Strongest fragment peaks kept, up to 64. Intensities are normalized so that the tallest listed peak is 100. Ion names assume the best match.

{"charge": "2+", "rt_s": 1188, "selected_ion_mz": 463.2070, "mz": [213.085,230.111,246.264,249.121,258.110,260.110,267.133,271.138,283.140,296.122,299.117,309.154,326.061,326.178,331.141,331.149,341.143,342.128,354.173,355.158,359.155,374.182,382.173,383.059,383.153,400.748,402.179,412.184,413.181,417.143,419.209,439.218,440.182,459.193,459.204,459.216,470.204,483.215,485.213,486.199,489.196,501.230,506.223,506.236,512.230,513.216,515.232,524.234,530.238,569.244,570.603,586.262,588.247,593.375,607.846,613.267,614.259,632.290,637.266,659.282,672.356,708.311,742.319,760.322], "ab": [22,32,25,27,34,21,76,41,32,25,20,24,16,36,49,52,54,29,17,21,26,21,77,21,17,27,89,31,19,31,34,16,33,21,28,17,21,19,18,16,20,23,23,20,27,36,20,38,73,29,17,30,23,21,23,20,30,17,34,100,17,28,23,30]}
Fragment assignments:
m/z 267.133: y2 +TF
m/z 524.234: y4 +QE
m/z 271.138: b4
m/z 402.179: b5 +M
m/z 530.238: b6 +Q
m/z 659.282: b7 +E
m/z 760.322: b8 +T
m/z 249.121: y2-H2O
m/z 506.223: y4-H2O
m/z 637.266: y5-H2O
m/z 512.230: b6-H2O
m/z 513.216: b6-NH3
m/z 742.319: b8-H2O
m/z 374.182: a5
m/z 331.141: internal AMQ
m/z 341.143: internal QET-H2O
m/z 359.155: internal QET
Peptide: AGAAMQETF [confident]
Elemental formula: C39H60N10O14S | Calculated monoisotopic mass: 924.4011 Da | Matched intensity: 39% | Bond coverage: 5 of 8 | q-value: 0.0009 | From protein: Intracellular hyaluronan-binding protein 4 (Habp4, Q9JKS5) | Protein's organism: Mus musculus | Observed mass: 924.399 Da

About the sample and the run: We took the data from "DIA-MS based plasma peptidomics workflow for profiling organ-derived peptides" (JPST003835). Sampled organism(s): Mus musculus. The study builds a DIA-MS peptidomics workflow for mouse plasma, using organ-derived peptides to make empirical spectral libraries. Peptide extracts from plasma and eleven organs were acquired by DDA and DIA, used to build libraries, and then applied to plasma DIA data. No protease was added before measurement. Tandem mass spectra were obtained on timsTOF HT.